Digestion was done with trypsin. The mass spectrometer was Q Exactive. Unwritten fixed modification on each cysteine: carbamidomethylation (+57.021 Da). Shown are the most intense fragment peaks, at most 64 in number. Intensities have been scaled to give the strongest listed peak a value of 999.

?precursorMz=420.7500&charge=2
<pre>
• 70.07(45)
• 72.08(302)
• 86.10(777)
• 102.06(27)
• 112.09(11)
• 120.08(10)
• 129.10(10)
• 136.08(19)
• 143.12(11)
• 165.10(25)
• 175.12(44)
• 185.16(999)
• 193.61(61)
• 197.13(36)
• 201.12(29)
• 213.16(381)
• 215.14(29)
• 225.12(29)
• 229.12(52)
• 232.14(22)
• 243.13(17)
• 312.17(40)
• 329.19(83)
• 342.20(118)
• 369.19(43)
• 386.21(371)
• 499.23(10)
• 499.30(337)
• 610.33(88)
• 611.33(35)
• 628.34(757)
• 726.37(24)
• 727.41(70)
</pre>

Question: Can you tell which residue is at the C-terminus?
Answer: Arginine, written R.

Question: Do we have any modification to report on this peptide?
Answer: No modification to report.

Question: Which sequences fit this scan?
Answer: LVELGPGR
Confidence: secure

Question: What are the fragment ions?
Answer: 185.16 = a2 | 86.10 = immonium L/I | 628.34 = y6 | 213.16 = b2 | 386.21 = y4 | 499.30 = y5 | 72.08 = immonium V | 342.20 = b3 | 610.33 = y6-H2O | 329.19 = y3 | 727.41 = y7 | 193.61 = y4(2+) | 229.12 = int(VE) | 70.07 = immonium P | 175.12 = y1 | 369.19 = y4-NH3 | 312.17 = y3-NH3 | 201.12 = int(VE-CO) | 225.12 = int(EL-H2O) | 215.14 = int(EL-CO) | 102.06 = immonium E | 232.14 = y2 | 243.13 = int(EL) | 112.09 = immonium R-NH3

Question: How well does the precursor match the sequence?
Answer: The mass error is -1.3 ppm, as the calculated m/z is 420.7505.

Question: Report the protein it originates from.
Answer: Class I SAM-dependent methyltransferase (F7D13_13275, A0ABX6EJG8, Methylocystis rosea), residues 81 to 88 (other genes whose proteins hold it: 1).

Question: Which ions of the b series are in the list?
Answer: b2 and b3.

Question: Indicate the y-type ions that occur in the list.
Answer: y1, y2, y3, y4, y5, y6 and y7.